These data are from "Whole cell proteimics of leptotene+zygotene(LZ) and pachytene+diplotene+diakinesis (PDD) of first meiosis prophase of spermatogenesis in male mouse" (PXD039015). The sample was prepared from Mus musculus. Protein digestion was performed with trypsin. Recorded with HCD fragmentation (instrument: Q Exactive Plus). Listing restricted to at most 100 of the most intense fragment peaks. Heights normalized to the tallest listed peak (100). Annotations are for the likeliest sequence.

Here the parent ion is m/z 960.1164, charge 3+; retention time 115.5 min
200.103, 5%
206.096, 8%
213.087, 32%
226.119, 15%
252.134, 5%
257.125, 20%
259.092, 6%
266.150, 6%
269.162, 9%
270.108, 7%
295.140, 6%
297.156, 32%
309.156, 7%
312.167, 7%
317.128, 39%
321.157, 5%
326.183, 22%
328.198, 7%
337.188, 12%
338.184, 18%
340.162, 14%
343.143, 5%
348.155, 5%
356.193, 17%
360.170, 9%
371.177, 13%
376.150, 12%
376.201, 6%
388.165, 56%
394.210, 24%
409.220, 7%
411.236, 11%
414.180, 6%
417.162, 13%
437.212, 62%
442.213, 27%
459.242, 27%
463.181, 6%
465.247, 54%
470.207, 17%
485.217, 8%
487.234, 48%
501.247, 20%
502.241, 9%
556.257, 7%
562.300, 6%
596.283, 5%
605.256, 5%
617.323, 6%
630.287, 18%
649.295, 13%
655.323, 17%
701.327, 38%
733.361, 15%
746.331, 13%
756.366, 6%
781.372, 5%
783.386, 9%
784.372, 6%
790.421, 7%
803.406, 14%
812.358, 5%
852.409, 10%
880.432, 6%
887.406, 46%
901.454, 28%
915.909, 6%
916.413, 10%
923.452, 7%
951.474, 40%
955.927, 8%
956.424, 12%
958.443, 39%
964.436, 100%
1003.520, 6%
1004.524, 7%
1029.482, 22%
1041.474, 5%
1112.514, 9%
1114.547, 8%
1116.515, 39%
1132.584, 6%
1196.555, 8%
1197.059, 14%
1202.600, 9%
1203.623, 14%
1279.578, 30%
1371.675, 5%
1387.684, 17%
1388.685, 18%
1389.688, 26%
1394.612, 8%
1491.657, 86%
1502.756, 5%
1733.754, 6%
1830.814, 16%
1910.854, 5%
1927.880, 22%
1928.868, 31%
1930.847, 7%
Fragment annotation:
964.436 → y17^2
1491.657 → y12
437.212 → internal PPGGQ
388.165 → b4
465.247 → internal PAPAGA
487.234 → b5
887.406 → y6
951.474 → b11
958.443 → y7
1116.515 → y9
317.128 → b3
701.327 → y5
297.156 → internal APAG
213.087 → internal PD
1928.868 → y17 iso1
1279.578 → y10
459.242 → a5
1389.688 → b16 iso2
394.210 → internal PAPAG
1029.482 → y8
1927.880 → y17
257.125 → internal GQA
501.247 → y3
630.287 → y4
1388.685 → b16 iso1
338.184 → y2
1387.684 → b16
655.323 → b7
470.207 → b5-NH3
356.193 → internal GQAV
1830.814 → y16
226.119 → internal QP
1197.059 → y23^2 iso1
340.162 → internal PGGQ
746.331 → y12^2
337.188 → internal PAPA
956.424 → y17-NH3^2 iso1
376.150 → internal PDY
916.413 → y16^2 iso1
360.170 → a4
1112.514 → y21^2
1202.600 → b14
1196.555 → y23^2
1394.612 → y11
955.927 → y17-NH3^2
309.156 → internal PPGG
880.432 → b10
1733.754 → y15
266.150 → internal PAP
463.181 → internal PDYS
915.909 → y16^2
1910.854 → y17-NH3
252.134 → internal PPG
200.103 → internal QA
605.256 → internal PDYSAA
321.157 → y2-NH3
Proposed peptide: MGQAVPAPAGAPPGGQPDYSAAWAEYYR (99%)
Mods: none; Mass error: +3.2 ppm; Explained intensity: 77%; Bonds covered: 20 of 27; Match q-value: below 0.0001; Order not shown by the fragments: M1-Q3, P6-A7, P8-G10, G15-Q16, Y27-R28